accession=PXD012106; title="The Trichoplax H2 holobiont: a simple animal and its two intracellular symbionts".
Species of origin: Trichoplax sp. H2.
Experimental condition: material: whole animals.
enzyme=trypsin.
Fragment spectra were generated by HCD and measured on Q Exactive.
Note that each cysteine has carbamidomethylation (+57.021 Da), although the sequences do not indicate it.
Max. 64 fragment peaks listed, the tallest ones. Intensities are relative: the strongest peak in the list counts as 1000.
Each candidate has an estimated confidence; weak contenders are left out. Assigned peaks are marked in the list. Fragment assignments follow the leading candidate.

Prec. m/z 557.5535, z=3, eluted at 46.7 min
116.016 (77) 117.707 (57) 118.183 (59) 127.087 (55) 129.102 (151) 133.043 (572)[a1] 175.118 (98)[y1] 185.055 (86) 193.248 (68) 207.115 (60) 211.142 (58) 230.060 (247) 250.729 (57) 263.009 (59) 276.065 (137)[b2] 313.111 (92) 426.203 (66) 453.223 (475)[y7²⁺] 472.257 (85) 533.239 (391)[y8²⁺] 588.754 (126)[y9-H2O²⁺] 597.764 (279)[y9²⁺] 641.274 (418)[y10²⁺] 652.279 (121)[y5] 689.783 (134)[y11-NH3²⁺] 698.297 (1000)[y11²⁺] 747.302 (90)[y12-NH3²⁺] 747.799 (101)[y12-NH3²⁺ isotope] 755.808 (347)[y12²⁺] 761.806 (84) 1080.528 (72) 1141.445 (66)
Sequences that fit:
1. CDNSECPRPGCYR 99%
Modifications: only the fixed ones | Chemical formula: C64H99N23O24S3 | Precursor mass error: -0.5 ppm | Protein: protein-synthesizing GTPase (TRIADDRAFT_37737, B3RYA1) | Observed mass: 1669.639 Da